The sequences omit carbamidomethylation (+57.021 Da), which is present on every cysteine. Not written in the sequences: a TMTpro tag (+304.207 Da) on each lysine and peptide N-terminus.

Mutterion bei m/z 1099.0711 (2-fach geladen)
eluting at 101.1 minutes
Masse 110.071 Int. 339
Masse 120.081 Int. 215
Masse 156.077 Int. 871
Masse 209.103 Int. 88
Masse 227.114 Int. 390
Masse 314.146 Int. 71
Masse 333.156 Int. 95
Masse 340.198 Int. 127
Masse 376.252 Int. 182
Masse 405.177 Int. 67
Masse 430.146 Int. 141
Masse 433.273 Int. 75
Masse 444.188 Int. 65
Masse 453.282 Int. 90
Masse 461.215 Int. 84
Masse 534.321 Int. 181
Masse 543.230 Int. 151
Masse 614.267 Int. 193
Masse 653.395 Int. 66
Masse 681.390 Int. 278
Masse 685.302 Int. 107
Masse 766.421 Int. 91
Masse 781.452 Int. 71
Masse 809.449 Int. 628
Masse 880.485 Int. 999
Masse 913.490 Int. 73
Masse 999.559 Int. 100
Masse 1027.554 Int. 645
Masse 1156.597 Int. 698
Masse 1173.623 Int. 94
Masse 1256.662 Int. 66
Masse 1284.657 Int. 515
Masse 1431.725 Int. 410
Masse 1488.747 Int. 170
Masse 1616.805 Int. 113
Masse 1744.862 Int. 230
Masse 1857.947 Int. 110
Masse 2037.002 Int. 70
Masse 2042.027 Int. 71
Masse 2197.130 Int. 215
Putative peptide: AGTFQAFEQFGQQLLAH
Probability: 0.99
Other candidates: none found
PTMs: only the fixed ones
Precursor error: -0.5 ppm
Intensity explained: 90%
Bonds covered: 16 of 16
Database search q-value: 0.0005
Specificity: one end was not made by the enzyme
Order not fixed by the main ion series: none
Ions assigned:
  110.07 immonium H
  120.08 immonium F
  156.08 y1
  209.10 y2-H2O
  227.11 y2
  314.15 internal-GQQ
  333.16 internal-QFG
  340.20 y3
  376.25 b1
  405.18 internal-FEQ
  433.27 b2
  453.28 y4
  461.22 internal-QFGQ
  534.32 b3
  653.40 a4
  681.39 b4
  766.42 y7
  781.45 a5
  809.45 b5
  880.49 b6
  913.49 y8
  999.56 a7
  1027.55 b7
  1156.60 b8
  1256.66 a9
  1284.66 b9
  1431.73 b10
  1488.75 b11
  1616.81 b12
  1744.86 b13
  1857.95 b14
  2197.13 parent

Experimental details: The sample material stems from Rattus norvegicus. Recorded for this sample: material: hippocampus; time: young adult (8 weeks old at start); tmt mix: ethanol gavage and water gavage rats; fraction: 11. Enzyme used for proteolysis: trypsin. Analysis was carried out on Q Exactive HF.